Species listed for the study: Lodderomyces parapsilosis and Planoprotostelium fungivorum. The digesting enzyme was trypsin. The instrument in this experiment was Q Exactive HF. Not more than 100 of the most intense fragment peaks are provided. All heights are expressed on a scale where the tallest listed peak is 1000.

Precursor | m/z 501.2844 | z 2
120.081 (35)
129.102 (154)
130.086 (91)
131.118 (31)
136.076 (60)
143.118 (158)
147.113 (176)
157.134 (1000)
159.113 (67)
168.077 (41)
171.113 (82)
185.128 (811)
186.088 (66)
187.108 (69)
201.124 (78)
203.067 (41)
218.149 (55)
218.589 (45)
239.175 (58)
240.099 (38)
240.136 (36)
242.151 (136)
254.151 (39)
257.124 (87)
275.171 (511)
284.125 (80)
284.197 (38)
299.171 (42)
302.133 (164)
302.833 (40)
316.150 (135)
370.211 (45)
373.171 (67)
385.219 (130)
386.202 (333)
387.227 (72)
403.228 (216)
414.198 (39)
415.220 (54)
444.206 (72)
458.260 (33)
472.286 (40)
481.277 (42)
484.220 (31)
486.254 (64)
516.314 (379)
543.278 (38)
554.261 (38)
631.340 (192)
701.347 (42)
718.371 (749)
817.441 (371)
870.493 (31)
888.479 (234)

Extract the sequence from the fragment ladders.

Converting the precursor at m/z 501.2844 (2+) to neutral mass gives 1000.554 Da.

y ladder from the C-terminus, baseline water + proton = 19.018:
y1 147.113: +128.095 = K
y2 218.149: +71.036 = A
y3 275.171: +57.022 = G
y4 403.228: +128.057 = Q
y5 516.314: +113.086 = L/I
y6 631.340: +115.026 = D
y7 718.371: +87.031 = S
y8 817.441: +99.070 = V
y9 888.479: +71.038 = A
From the last y ion to the intact peptide (MH+): 113.08 = L/I

b ladder, read from the N-terminal end, beginning with a proton (1.007):
b2 185.128: +184.121 = a gap, perhaps A + L/I
b3 284.197: +99.069 = V
b5 486.254: +202.057 = a gap, perhaps D + S

The matching peptide is LAVSDLQGAK; 1000.555 Da is its calculated mass. The ladders do not distinguish L from I.

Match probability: 99%
Identified fragments:
y1-18: 129.10
y1-17: 130.09
int AV-28: 143.12
y1: 147.11
a2: 157.13
int VS-28: 159.11
int AV: 171.11
b2: 185.13
int QG: 186.09
int VS: 187.11
y2-17: 201.12
int SD: 203.07
y2: 218.15
int LQ: 242.15
int QGA: 257.12
y3: 275.17
int VSD-18: 284.13
b3: 284.20
int LQG: 299.17
int VSD: 302.13
int SDL: 316.15
int LQGA: 370.21
int AVSD: 373.17
y4-18: 385.22
y4-17: 386.20
y4: 403.23
int DLQG: 414.20
int VSDL: 415.22
int SDLQ: 444.21
a5: 458.26
b5: 486.25
y5: 516.31
y6: 631.34
y7-17: 701.35
y7: 718.37
y8: 817.44
y9: 888.48